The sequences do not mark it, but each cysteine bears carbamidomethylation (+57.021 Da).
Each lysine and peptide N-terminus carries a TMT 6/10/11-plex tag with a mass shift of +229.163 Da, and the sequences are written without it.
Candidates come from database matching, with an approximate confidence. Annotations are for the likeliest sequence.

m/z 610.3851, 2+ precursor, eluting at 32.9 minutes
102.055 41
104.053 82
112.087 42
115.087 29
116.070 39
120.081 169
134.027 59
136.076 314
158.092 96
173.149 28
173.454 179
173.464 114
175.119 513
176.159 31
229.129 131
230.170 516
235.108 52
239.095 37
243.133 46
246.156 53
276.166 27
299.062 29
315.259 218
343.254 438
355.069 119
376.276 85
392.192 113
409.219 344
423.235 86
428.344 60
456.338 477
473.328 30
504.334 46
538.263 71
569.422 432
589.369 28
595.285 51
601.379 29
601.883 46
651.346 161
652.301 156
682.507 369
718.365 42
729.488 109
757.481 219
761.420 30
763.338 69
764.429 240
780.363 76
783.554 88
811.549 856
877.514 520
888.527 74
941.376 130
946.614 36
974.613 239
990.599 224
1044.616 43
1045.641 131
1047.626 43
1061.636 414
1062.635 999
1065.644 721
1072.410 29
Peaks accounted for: 175.119 -> y1, 246.156 -> y2, 409.219 -> y3, 538.263 -> y4, 651.346 -> y5, 764.429 -> y6, 877.514 -> y7, 343.254 -> b1, 456.338 -> b2, 569.422 -> b3, 682.507 -> b4, 811.549 -> b5, 974.613 -> b6, 1045.641 -> b7, 158.092 -> y1-NH3, 229.129 -> y2-NH3, 392.192 -> y3-NH3, 315.259 -> a1, 428.344 -> a2, 783.554 -> a5, 946.614 -> a6, 601.379 -> parent-H2O++, 235.108 -> internal-YA, 243.133 -> internal-LE, 102.055 -> imm E, 112.087 -> imm R-NH3, 136.076 -> imm Y, 230.170 -> intact tag
Match: LLILEYAR
Estimated confidence: 99%
Chemical formula: C55[13C]4H99N12[15N]O14; Calculated monoisotopic mass: 1218.7539 Da; Mass error: +1.4 ppm; Organism: Homo sapiens; Precursor neutral mass: 1218.756 Da

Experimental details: Organism of origin: Homo sapiens. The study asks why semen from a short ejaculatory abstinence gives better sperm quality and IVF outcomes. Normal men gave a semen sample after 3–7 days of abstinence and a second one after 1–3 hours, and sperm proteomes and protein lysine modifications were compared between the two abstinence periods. Conditions of this sample: material: sperm from semen; clinical group: normal. Protein cleavage by trypsin. Acquisition details: instrument Orbitrap Fusion, fragmentation HCD.